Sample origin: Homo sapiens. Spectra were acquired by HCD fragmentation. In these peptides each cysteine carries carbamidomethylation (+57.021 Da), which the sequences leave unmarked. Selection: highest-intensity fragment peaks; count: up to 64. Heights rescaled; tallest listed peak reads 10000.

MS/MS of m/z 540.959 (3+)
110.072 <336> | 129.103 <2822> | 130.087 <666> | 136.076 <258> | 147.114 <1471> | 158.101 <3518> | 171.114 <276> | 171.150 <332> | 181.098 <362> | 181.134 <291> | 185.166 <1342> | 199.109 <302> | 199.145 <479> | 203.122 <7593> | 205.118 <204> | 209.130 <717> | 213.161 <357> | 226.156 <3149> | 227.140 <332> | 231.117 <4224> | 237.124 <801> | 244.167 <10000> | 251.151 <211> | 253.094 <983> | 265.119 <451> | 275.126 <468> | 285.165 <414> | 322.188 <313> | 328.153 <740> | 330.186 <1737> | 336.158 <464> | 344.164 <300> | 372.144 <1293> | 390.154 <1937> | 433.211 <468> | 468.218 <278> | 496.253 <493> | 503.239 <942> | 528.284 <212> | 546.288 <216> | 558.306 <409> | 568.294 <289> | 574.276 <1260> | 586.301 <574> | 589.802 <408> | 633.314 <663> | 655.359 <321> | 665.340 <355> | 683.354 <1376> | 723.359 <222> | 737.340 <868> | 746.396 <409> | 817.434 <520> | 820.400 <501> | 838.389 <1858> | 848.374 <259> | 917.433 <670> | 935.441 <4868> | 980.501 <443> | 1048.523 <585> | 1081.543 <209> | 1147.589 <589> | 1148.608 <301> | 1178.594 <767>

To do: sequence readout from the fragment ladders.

The precursor ion (m/z 540.959, charge 3+) has a neutral mass of 1619.855 Da.

y ions read from the C-terminal end; the starting point is water plus a proton (19.018):
y1 147.114: +128.096 = K
y2 244.167: +97.053 = P
y4 496.253: +252.086 = possibly D + H
y5 633.314: +137.061 = H
y6 746.396: +113.082 = L/I
y7 817.434: +71.038 = A
y8 980.501: +163.067 = Y
y9 1081.543: +101.042 = T
y10 1178.594: +97.051 = P
Whole peptide (MH+) minus the last y ion: 442.27 = a gap, not read here

From a start of one proton (1.007), the b ions read from the N-terminal end:
b2 231.117: +230.110 = possibly E + T, or M + V
b3 330.186: +99.069 = V

b 330.186 plus y 1178.594 differs from the neutral mass plus two protons by 113.09 = L/I

Result: <gap 230.110>VLPTYALH<gap 252.086>PK, incomplete where a mass is shown. Each L may be isoleucine.

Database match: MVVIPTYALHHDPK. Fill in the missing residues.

230.110 Da is MV, whose residues add up to 230.109.
252.086 Da is HD, whose residues add up to 252.086.
Peptide mass: 1619.849 Da (calculated).

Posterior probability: 99%
Peak labels: 110.072 -> Imm-H | 129.103 -> y1-H2O | 130.087 -> y1-NH3 | 136.076 -> Imm-Y | 147.114 -> y1 | 171.114 -> int PT-CO | 171.150 -> int VV-CO | 181.098 -> int PT-H2O | 185.166 -> int VI-CO | 199.109 -> int PT | 199.145 -> int VV | 203.122 -> a2 | 213.161 -> int VI | 226.156 -> y2-H2O | 227.140 -> y2-NH3 | 231.117 -> b2 | 237.124 -> int TY-CO | 244.167 -> y2 | 251.151 -> int LH | 253.094 -> int HD | 265.119 -> int TY | 275.126 -> int HH | 322.188 -> int ALH | 330.186 -> b3 | 336.158 -> int TYA | 390.154 -> int HHD | 433.211 -> int PTYA | 496.253 -> y4 | 503.239 -> int LHHD | 589.802 -> y10^2 | 633.314 -> y5 | 683.354 -> int PTYALH | 746.396 -> y6 | 817.434 -> y7 | 980.501 -> y8 | 1081.543 -> y9 | 1178.594 -> y10